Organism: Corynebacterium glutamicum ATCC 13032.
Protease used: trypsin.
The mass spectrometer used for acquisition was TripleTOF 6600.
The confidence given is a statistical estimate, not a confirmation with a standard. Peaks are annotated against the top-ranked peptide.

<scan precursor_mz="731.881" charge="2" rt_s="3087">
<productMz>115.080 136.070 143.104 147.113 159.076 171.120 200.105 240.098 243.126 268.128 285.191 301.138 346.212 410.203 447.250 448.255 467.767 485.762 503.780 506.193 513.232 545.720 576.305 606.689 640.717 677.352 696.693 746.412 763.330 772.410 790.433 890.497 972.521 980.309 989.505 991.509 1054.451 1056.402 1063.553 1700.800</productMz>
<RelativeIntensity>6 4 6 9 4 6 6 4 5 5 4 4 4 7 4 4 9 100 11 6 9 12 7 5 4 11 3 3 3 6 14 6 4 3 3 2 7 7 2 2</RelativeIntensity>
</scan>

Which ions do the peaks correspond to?
147.113 = y1, 346.212 = y4, 447.250 = y5, 576.305 = y6, 677.352 = y7, 790.433 = y8, 200.105 = b3, 772.410 = y8-H2O, 410.203 = b5-NH3

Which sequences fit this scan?
- AAGLNM[+15.9949]VLTETGAAK (99%)

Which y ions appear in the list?
y1, y4, y5, y6, y7 and y8.

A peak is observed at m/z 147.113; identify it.
The annotation at m/z 147.113 is y1, which stands for the last residue (K), charge 1+.

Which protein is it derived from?
Glyceraldehyde-3-phosphate dehydrogenase (Cgl0937, Q8NRV4), residues 207 to 221.

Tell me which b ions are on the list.
b3.